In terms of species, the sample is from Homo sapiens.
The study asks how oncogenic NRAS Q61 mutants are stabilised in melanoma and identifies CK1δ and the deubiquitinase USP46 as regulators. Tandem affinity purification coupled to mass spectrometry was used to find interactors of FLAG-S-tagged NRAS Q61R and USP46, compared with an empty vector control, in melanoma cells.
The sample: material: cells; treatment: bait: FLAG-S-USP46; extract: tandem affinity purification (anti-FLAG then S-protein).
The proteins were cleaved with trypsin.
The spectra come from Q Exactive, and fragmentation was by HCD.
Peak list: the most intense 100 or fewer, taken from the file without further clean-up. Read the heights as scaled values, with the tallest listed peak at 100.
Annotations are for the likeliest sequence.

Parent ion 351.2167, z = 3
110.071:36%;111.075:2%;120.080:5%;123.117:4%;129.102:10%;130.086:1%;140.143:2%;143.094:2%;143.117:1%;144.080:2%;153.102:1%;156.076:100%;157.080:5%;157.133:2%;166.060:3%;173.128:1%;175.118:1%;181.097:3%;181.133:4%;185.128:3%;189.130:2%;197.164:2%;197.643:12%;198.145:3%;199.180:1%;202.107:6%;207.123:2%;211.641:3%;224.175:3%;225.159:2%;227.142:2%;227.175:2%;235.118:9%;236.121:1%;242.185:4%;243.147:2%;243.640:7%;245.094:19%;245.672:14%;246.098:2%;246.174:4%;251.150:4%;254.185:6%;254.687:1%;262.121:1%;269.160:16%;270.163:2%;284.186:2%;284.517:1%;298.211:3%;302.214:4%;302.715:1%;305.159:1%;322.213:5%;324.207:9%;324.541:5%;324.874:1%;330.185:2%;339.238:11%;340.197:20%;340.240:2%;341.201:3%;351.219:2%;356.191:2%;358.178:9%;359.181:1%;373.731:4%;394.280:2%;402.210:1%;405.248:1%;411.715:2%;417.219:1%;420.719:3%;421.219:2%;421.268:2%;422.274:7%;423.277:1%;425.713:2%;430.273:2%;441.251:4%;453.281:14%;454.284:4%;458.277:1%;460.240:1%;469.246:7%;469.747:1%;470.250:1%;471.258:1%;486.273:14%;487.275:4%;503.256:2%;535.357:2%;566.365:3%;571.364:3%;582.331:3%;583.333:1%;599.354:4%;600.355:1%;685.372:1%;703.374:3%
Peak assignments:
y1	156.076
y2	269.160
y3	340.197
y4	453.281
y4²⁺	227.142
y5	566.365
b2	242.185
b3	339.238
b4	486.273
b4²⁺	243.640
b5	599.354
y2-H2O	251.150
b2-H2O	224.175
b2-NH3	225.159
b3-NH3	322.213
b4-CH4SO	422.274
b4-NH3	469.246
b5-CH4SO	535.357
b5-NH3	582.331
a4	458.277
a5	571.364
LA-CO internal	157.133
LA internal	185.128
IL-CO internal	199.180
IL internal	227.175
PM[Oxidation] internal	245.094
ILA internal	298.211
LPM[Oxidation] internal	358.178
LPM[Oxidation]I internal	471.258
imm(H)	110.071
imm(H)+i	111.075
y1+i	157.080
PM[Oxidation] internal+i	246.098
y2+i	270.163
b3+i	340.240
y3+i	341.201
LPM[Oxidation] internal+i	359.181
b4-CH4SO+i	423.277
y4+i	454.284
b4-NH3+i	470.250
b4+i	487.275
b5-NH3+i	583.333
b5+i	600.355
Top candidate: KLPM[Oxidation]ILALH - 99%
Modifications: oxidation on M4
Calculated monoisotopic mass: 1050.6260 Da
Error: +2.2 ppm
Backbone bonds with an ion: 7 of 8
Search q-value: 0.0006
Precursor neutral mass: 1050.628 Da